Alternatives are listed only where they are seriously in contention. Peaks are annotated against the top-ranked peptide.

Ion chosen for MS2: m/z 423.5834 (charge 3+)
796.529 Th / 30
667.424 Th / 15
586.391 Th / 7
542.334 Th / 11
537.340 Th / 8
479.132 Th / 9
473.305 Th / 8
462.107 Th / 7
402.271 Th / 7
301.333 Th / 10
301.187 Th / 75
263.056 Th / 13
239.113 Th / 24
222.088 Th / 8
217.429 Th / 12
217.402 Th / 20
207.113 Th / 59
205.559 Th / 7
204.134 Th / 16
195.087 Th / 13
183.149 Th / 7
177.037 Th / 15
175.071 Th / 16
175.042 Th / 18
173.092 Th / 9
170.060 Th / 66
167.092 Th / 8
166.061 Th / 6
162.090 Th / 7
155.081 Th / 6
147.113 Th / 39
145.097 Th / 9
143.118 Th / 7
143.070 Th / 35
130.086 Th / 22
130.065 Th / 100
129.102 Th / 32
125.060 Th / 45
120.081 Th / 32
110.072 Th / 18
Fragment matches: {"147.113": "y1 +K", "402.271": "y4 +AAL", "473.305": "y5 +A", "586.391": "y6 +L", "796.529": "y8 +PL", "129.102": "y1-H2O", "130.086": "y1-NH3", "207.113": "a2", "537.340": "int PLLAAA", "110.072": "imm H", "120.081": "imm F"}
Putative peptide: SFTHPLLAAALK, probability 0.90
Formula: C60H97N15O15; Calculated monoisotopic mass: 1267.7289 Da; Mass error: -0.4 ppm; Intensity explained: 31%; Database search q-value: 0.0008; Protein: Transducin beta-like protein 2 (Tbl2, Q9R099); Cleavage: one end was not made by the enzyme; Residues whose order the peaks leave open: S1-H4, P5-L6, A9-L11

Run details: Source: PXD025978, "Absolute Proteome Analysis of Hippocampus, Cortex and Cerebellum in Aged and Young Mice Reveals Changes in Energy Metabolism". The sample derives from Mus musculus. The sample: strain: C57BL/10J; extract: SDS lysate, MED FASP LysC and trypsin digest. Protein cleavage by trypsin. The spectra come from Q Exactive HF, and fragmentation was by HCD.